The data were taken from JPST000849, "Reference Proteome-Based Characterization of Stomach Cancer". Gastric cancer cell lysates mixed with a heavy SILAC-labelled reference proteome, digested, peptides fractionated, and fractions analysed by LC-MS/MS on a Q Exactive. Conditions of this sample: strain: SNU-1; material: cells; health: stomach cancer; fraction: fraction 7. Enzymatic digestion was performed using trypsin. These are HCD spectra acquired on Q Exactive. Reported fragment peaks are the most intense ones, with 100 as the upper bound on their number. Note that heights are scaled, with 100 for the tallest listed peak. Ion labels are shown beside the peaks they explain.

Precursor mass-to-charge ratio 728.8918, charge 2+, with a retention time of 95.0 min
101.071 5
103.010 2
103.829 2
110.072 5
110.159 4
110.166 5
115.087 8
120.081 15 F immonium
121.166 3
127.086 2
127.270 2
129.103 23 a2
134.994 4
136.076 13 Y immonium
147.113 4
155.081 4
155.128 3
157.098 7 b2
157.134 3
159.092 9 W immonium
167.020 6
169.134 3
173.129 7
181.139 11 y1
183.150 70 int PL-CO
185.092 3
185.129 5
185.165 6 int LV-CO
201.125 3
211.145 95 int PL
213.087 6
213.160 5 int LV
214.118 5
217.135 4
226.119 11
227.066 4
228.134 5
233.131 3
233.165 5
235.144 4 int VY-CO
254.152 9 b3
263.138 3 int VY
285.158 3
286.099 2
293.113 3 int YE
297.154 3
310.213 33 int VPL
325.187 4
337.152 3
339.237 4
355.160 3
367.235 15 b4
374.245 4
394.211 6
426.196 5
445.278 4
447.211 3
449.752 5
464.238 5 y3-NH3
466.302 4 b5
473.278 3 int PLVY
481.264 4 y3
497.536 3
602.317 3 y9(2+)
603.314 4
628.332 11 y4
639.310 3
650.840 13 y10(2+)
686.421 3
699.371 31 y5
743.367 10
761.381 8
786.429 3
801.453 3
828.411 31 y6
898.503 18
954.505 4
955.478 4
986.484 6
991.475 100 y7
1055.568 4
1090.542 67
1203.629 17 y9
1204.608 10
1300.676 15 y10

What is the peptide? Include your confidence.
GVPLVYEAFNWR[Label:13C(6)]
Confidence: confident